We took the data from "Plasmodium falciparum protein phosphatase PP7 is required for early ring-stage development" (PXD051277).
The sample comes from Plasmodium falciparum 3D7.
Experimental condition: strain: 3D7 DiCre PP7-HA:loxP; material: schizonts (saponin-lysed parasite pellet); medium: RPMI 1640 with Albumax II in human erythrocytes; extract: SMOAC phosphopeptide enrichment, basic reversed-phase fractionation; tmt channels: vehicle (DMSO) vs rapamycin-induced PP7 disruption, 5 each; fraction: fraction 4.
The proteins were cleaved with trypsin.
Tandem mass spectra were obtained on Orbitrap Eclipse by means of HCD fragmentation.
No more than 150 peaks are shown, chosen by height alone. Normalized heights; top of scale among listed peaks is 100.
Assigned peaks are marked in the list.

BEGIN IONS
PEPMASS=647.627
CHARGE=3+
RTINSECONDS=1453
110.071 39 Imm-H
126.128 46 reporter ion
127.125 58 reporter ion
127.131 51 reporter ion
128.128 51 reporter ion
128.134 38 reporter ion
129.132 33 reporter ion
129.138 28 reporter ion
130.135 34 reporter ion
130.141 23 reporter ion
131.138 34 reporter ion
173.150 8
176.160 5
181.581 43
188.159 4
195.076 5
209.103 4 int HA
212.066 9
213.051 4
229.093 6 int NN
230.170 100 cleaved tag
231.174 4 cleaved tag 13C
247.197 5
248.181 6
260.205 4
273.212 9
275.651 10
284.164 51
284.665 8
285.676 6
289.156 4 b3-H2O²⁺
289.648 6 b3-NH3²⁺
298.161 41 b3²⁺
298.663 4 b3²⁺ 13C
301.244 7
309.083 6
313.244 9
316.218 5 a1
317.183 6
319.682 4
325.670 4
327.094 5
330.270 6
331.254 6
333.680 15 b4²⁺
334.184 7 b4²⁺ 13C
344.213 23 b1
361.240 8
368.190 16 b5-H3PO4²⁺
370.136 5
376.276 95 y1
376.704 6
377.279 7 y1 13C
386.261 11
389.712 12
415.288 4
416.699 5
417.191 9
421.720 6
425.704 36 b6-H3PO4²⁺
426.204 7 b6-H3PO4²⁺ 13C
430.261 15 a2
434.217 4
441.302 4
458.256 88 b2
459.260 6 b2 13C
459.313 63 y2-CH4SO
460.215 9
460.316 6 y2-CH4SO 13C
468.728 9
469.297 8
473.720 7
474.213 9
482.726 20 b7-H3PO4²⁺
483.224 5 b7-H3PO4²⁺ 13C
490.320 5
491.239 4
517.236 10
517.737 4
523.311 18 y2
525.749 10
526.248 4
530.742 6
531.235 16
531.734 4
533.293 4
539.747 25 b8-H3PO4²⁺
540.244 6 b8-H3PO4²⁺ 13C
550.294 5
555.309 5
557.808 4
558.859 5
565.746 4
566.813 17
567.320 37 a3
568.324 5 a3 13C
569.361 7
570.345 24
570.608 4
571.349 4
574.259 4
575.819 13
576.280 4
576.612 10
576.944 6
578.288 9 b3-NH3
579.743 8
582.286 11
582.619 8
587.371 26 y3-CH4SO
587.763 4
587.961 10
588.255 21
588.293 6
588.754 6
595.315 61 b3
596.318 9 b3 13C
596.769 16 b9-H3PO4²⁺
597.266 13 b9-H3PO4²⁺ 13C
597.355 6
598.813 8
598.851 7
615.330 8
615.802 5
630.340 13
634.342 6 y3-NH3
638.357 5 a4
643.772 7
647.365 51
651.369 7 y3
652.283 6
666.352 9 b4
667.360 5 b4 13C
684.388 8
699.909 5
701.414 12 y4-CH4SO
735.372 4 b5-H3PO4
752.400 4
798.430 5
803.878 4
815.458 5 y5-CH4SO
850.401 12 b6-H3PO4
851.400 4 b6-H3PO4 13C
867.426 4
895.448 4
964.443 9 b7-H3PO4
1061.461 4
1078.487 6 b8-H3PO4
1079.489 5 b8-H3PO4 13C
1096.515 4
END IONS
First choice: (+229.16)-NNHAS(+79.97)DNNNQM(+15.99)K(+229.16) (confident, 99%)
Mods: a TMT 6/10/11-plex tag on the N-terminus, phosphorylation on S5, oxidation on M11 and a TMT 6/10/11-plex tag on K12 | Formula: C68[13C]8H124N23[15N]2O30PS | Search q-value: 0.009 | Protein match: Uncharacterized protein (PF3D7_1451000, Q8IKW6) | Organism: Plasmodium falciparum